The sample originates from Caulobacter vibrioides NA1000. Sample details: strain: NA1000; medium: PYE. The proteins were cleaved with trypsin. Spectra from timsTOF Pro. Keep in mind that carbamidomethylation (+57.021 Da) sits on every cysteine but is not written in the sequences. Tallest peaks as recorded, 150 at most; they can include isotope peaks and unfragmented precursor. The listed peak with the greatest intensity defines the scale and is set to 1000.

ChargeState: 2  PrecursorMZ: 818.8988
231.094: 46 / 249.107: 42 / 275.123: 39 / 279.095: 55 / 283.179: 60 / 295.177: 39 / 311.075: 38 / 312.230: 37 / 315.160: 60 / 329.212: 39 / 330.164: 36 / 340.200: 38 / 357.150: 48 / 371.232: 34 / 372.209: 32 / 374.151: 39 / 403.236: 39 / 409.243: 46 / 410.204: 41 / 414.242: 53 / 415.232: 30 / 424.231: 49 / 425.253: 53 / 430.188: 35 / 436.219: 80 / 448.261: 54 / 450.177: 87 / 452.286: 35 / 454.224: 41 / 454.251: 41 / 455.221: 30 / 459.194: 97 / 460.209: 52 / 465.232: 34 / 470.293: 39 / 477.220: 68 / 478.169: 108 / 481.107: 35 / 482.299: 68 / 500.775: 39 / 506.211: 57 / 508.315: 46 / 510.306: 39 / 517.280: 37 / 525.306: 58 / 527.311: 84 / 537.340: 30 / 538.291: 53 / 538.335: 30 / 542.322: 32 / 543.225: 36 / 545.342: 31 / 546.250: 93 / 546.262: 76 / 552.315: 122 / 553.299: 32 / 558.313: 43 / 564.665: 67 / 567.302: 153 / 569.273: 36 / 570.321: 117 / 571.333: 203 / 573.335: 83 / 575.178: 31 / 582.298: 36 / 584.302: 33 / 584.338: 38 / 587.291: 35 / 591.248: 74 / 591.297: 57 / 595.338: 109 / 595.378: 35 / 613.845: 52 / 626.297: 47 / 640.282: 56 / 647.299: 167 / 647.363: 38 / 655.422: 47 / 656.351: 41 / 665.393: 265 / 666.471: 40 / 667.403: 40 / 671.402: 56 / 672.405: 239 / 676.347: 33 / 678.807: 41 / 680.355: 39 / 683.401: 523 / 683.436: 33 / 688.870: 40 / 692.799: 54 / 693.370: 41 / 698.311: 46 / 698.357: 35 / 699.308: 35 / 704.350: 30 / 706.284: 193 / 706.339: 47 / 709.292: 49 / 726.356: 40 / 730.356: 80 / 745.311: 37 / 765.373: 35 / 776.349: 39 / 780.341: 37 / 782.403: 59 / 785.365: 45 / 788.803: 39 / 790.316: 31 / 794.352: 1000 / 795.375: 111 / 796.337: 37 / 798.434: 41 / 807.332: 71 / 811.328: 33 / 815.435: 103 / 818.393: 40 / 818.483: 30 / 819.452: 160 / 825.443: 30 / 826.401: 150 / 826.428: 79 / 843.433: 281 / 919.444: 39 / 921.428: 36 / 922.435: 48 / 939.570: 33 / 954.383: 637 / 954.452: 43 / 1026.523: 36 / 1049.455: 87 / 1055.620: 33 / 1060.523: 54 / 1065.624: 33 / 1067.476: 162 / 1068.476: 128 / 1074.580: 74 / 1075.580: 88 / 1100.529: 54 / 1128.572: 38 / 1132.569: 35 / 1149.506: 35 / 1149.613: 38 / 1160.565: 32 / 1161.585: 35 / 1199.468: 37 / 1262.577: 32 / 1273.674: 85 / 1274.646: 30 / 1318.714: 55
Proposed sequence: GVTVNVICPGYIDTE (firm, 99%)
Chemical formula: C71H113N17O25S; Precursor mass error: +1.0 ppm; Bonds covered: 7 of 14; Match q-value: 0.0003; Taxon: Caulobacter vibrioides; Measured neutral mass: 1635.783 Da
Explained peaks: 249.107 -> y2 +TE | 477.220 -> y4 +ID | 640.282 -> y5 +Y | 794.352 -> y7 +PG | 954.383 -> y8 +C | 1067.476 -> y9 +I | 570.321 -> b6 | 683.401 -> b7 +I | 843.433 -> b8 +C | 1160.565 -> b11 +PGY | 1273.674 -> b12 +I | 231.094 -> y2-H2O | 776.349 -> y7-H2O | 1049.455 -> y9-H2O | 1262.577 -> y11-H2O | 454.224 -> b5-NH3 | 552.315 -> b6-H2O | 553.299 -> b6-NH3 | 665.393 -> b7-H2O | 826.401 -> b8-NH3 | 330.164 -> IDT internal | 546.250 -> PGYID internal | 647.299 -> PGYIDT internal | 1068.476 -> y9 iso1